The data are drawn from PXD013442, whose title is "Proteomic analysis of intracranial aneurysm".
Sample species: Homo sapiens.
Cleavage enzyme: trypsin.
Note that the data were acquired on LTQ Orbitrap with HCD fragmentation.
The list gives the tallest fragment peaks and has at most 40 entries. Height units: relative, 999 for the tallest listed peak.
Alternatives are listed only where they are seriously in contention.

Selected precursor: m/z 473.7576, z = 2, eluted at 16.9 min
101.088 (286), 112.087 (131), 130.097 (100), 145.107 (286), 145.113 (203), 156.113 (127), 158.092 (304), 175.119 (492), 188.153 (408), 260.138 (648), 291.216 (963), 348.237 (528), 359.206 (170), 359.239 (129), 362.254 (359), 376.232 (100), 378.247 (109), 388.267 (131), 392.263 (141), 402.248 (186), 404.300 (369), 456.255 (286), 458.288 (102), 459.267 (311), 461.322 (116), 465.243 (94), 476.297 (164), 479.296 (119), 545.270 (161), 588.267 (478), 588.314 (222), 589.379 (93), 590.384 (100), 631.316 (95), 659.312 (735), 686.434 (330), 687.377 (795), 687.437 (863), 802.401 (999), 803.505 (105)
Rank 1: [iTRAQ4plex]-DVDNALR 98%
PTMs: an iTRAQ 4-plex tag on the N-terminus
Chemical formula: C36[13C]3H67N12[15N]O14
Mass error: +0.5 ppm
Intensity explained: 39%
Organism: Homo sapiens
Ion assignments:
mz,ion
112.087,immonium R-NH3
145.107,cleaved tag
158.092,y1-NH3
175.119,y1
260.138,b1
359.206,b2
359.239,y3
456.255,y4-NH3
465.243,parent-NH3++
588.267,b4
588.314,y5
631.316,a5
659.312,b5
687.377,y6